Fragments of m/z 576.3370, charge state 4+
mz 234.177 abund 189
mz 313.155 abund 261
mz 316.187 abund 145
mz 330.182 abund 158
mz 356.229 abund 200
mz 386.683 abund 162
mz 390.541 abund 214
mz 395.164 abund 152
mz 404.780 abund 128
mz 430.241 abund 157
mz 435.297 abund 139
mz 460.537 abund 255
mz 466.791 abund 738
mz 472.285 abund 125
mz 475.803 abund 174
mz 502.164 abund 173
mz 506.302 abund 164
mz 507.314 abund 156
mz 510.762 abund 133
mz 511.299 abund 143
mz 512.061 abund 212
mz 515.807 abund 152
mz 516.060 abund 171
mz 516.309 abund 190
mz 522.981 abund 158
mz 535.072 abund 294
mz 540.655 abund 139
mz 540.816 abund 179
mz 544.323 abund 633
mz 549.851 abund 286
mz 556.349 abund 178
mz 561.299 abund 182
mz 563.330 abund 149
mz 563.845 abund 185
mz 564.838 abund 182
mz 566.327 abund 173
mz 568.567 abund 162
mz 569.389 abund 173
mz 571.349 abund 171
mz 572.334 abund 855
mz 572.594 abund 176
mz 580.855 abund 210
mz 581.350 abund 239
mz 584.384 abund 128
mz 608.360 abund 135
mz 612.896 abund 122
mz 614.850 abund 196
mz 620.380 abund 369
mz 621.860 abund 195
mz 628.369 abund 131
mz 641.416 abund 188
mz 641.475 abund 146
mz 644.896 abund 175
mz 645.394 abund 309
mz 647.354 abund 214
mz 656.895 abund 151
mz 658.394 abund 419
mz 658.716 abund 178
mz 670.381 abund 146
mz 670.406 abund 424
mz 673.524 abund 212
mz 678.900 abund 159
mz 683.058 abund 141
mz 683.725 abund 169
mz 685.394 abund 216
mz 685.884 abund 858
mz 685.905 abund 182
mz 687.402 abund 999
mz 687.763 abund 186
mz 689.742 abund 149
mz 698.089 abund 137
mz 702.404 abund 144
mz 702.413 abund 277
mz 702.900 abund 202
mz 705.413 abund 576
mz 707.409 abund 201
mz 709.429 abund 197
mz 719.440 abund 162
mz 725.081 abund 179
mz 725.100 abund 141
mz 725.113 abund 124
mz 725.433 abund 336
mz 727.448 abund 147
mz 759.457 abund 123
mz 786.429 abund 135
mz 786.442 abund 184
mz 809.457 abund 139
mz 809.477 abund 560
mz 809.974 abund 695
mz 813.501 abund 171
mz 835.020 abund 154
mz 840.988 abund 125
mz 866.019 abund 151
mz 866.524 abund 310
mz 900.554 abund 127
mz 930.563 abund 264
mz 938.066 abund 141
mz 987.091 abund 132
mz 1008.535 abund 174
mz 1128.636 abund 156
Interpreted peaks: y6+ (705.413) | y8++ +VK (466.791) | y10++ +LD (580.855) | y11++ +K (644.896) | y12++ +D (702.404) | y13+++ +L (506.302) | y14++ +T (809.477) | y15++ +L (866.019) | y16+++ +K (620.380) | y17++ +N (987.091) | y17+++ (658.394) | y18+++ +S (687.402) | y18++++ (515.807) | y19+++ +L (725.100) | b6+ (685.394) | b7+ +T (786.429) | b11++ (628.369) | b12++ +D (685.884) | y5-NH3++ (316.187) | y6-CH4SO+ (641.416) | y10-NH3++ (572.334) | y11-CH4SO++ (612.896) | y12-CH4SO++ (670.406) | int. NKL (356.229) | y18++++ iso1 (516.060) | y18++++ iso2 (516.309) | y12++ iso1 (702.900) | y19+++ iso1 (725.433) | y14++ iso1 (809.974) | y15++ iso1 (866.524)
Best match: (+42.01)-SLSNKLTLDKLDVKGKRVVM(+15.99) (almost certain)
Calculated monoisotopic mass: 2301.3090 Da; Source protein: Phosphoglycerate kinase 1 (Pgk1, P09411); Residues the ladder does not order: V13-K14, G15-M20

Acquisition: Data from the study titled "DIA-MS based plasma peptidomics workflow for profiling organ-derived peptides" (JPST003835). The biological source of the sample is Mus musculus. The sample: material: liver; extract: endogenous peptide extract. The peptides were measured without protease digestion. The peptides were measured on timsTOF HT.